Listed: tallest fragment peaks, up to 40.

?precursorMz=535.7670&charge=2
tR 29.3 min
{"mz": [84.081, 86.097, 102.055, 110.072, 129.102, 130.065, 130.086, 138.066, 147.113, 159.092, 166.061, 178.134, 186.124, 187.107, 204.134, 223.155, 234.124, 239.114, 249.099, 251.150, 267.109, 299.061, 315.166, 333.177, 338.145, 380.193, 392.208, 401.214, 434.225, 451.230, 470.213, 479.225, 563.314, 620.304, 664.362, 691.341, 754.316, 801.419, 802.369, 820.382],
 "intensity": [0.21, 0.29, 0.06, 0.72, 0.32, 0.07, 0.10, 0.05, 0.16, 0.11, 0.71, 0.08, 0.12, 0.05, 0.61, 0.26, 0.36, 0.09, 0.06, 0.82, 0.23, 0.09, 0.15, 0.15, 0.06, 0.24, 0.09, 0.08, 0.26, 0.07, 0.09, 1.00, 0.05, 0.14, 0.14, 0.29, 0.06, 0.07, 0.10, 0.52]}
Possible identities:
#1 IHEAWTEGK | confident, 99%
Modified residues: none; Molecular formula: C48H71N13O15; Backbone bonds with an ion: 8 of 8; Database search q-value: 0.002; Observed mass: 1069.519 Da; Specificity: one end was not made by the enzyme; Order not fixed by the main ion series: none
Matched peaks: 147.113 [y(1)+] | 204.134 [y(2)+] | 333.177 [y(3)+] | 434.225 [y(4)+] | 620.304 [y(5)+] | 691.341 [y(6)+] | 820.382 [y(7)+] | 479.225 [y(8)++] | 251.150 [b(2)+] | 380.193 [b(3)+] | 451.230 [b(4)+] | 129.102 [y(1)-H2O+] | 130.086 [y(1)-NH3+] | 186.124 [y(2)-H2O+] | 187.107 [y(2)-NH3+] | 315.166 [y(3)-H2O+] | 802.369 [y(7)-H2O+] | 223.155 [a(2)+] | 239.114 [internal HE-CO] | 249.099 [internal HE-H2O] | 267.109 [internal HE] | 338.145 [internal HEA] | 84.081 [immonium K-NH3] | 86.097 [immonium L/I] | 102.055 [immonium E] | 110.072 [immonium H] | 159.092 [immonium W]

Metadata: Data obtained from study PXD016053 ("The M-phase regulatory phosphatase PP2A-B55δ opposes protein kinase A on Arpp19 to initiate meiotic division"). Sample organism: Xenopus laevis. Proteolytic enzyme: trypsin. Analysis was carried out on Q Exactive Plus.